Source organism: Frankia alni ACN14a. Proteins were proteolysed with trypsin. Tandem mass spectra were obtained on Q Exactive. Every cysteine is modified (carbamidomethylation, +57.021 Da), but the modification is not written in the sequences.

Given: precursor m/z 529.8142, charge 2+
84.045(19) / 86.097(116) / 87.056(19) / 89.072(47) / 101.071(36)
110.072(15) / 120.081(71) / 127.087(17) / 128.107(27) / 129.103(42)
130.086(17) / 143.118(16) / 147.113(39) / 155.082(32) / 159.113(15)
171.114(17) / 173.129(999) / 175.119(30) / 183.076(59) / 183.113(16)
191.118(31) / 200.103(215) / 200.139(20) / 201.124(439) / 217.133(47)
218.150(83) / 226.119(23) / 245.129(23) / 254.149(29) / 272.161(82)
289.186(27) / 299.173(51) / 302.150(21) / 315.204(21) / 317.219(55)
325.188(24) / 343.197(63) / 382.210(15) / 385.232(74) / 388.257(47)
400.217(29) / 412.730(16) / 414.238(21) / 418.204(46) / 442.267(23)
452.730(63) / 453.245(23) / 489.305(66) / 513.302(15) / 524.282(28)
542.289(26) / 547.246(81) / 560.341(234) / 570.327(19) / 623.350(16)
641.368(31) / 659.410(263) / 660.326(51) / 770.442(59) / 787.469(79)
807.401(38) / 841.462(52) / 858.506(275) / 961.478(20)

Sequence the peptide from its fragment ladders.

Precursor record: m/z 529.8142 | charge 2+ | neutral mass 1057.614 Da.

y ions, from the C-terminus, starting at water plus a proton (19.018):
y1 147.113: +128.095 = K
y2 218.150: +71.037 = A
y3 317.219: +99.069 = V
y4 388.257: +71.038 = A
y5 489.305: +101.048 = T
y6 560.341: +71.036 = A
y7 659.410: +99.069 = V
y8 787.469: +128.059 = Q
y9 858.506: +71.037 = A
Step from the final y ion to the whole peptide (MH+): 200.12 = a gap that may be L/I + S, or T + V (this step gives no order)

b series, read from the N-terminus, beginning at a proton (1.007):
b2 201.124: +200.117 = a gap that may be L/I + S, or T + V (this step gives no order)
b3 272.161: +71.037 = A
b4 400.217: +128.056 = Q
b6 570.327: +170.110 = a gap that may be A + V, or G + L/I (this step gives no order)

Putting the steps together: {200.117}AQVATAVAK. This is not a full sequence.

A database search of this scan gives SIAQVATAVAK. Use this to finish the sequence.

SI weighs 200.116, for the gap of 200.117.
Whole peptide: calculated 1057.613 Da, measured 1057.614.

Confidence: secure, 99%
Fragment matches:
147.113 y1
218.150 y2
317.219 y3
388.257 y4
489.305 y5
560.341 y6
659.410 y7
787.469 y8
858.506 y9
201.124 b2
272.161 b3
400.217 b4
570.327 b6
129.103 y1-H2O
130.086 y1-NH3
200.139 y2-H2O
770.442 y8-NH3
385.232 y8-H2O++
183.113 b2-H2O
254.149 b3-H2O
382.210 b4-H2O
173.129 a2
143.118 internal-VA-CO
171.114 internal-VA
200.103 internal-AQ
299.173 internal-AQV
343.197 internal-VATA
84.045 imm(Q-NH3)
86.097 imm(L/I)
101.071 imm(Q)
Likely also present: VGPFIEGGER/2 at m/z 530.77, with y1 175.119, y4 418.204, y5 547.246, y7 807.401, y9 961.478